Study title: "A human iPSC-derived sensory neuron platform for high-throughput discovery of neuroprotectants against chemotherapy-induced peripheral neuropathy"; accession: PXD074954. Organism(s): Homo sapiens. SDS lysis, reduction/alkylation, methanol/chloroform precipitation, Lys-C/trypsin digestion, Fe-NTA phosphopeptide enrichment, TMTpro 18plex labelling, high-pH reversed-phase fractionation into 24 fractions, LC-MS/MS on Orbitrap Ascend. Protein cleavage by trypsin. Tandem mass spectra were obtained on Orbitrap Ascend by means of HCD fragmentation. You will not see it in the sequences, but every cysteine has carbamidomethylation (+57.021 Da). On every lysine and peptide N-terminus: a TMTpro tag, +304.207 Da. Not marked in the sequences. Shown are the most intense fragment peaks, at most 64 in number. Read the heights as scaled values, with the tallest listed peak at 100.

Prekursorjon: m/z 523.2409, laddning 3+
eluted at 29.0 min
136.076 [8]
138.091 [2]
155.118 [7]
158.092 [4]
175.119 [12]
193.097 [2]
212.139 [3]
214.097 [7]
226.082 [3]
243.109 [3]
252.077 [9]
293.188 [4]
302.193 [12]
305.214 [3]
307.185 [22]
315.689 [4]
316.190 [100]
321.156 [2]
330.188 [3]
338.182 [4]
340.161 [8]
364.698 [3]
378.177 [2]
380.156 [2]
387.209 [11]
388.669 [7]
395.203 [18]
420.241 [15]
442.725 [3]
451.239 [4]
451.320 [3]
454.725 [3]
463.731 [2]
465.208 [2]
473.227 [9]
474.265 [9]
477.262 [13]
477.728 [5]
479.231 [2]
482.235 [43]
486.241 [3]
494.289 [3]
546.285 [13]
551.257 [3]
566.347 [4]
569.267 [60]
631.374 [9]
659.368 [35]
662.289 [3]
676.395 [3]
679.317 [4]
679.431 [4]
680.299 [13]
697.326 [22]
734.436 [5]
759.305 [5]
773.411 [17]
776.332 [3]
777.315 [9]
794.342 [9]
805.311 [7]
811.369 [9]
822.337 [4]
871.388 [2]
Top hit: DGS[Phospho]LNQSSGYR - firm
PTMs: phosphorylation on S3
Chemical formula: C55[13C]7H100N17[15N]2O26P
Calculated mass: 1566.7000 Da
Mass error: +0.6 ppm
Bond coverage: 9 of 10
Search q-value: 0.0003
Source protein: Tyrosine-protein kinase Fyn (FYN, P06241)
Species: Homo sapiens
Precursor neutral mass: 1566.701 Da
Order not shown by the fragments: S3-L4
Identified fragments: 136.076 [Imm-Y] | 158.092 [y(1)-NH3] | 175.119 [y(1)] | 243.109 [int. NQ] | 305.214 [whole tag] | 321.156 [y(2)-NH3] | 338.182 [y(2)] | 340.161 [y(6)-H2O++] | 378.177 [y(3)-NH3] | 395.203 [y(3)] | 420.241 [b(1)] | 465.208 [y(4)-NH3] | 477.262 [b(2)] | 482.235 [y(4)] | 546.285 [b(3)-H3PO4] | 551.257 [y(5)-H2O] | 569.267 [y(5)] | 659.368 [b(4)-H3PO4] | 679.317 [y(6)-H2O] | 680.299 [y(6)-NH3] | 697.326 [y(6)] | 773.411 [b(5)-H3PO4] | 794.342 [y(7)-NH3] | 811.369 [y(7)] | 871.388 [b(5)]